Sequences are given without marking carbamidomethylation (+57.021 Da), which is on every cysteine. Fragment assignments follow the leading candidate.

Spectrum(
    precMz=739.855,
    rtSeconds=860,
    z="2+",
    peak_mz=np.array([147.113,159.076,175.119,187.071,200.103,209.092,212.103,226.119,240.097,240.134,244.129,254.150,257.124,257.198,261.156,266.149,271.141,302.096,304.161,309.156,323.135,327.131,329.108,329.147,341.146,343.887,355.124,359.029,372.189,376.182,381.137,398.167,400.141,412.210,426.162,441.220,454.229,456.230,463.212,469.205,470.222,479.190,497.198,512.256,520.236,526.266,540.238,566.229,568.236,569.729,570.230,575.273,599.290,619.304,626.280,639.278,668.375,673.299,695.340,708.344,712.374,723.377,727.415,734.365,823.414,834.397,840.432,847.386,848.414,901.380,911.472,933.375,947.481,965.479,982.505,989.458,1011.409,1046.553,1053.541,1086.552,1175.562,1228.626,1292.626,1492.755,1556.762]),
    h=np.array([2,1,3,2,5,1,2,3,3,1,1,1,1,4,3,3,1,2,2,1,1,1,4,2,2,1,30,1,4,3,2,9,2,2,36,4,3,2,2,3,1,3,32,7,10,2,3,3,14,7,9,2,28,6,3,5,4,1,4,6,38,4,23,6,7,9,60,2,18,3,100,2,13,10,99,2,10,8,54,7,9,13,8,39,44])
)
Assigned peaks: y1 (175.119) | y2 (304.161) | y3 (441.220) | y4 (512.256) | y5 (599.290) | y6 (712.374) | y7 (840.432) | y8 (911.472) | y9 (982.505) | y10 (1053.541) | b2 (240.097) | b3 (355.124) | b4 (426.162) | b5 (497.198) | b6 (568.236) | b7 (639.278) | y6-NH3 (695.340) | y7-NH3²⁺ (412.210) | y9-NH3 (965.479) | b5-H2O (479.190) | a2 (212.103) | a3 (327.131) | a4 (398.167) | a5 (469.205) | a6 (540.238) | int SA (159.076) | int DA (187.071) | int AQ (200.103) | int AAQ (271.141) | int DAAA (329.147)
Likeliest peptide: [Gln->pyro-Glu]-QQDAAAAQLSAHER
How sure: very strong, 99%
Formula: C60H95N21O23; Matched intensity: 63%; Bond coverage: 12 of 13; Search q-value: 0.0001; Species: Chlamydomonas reinhardtii; Precursor neutral mass: 1477.695 Da; Order not fixed by the main ion series: Q1-Q2

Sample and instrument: Source species: Chlamydomonas reinhardtii. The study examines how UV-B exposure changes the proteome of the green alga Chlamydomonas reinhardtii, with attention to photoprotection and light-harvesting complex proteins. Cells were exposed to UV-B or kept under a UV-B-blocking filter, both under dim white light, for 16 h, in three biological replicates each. The sample: material: cells, membrane-enriched pellet; treatment: control (UV-B blocked); time: 16 h; medium: High Salt Medium. Proteins were subjected to digestion with trypsin. Acquired on Q Exactive HF.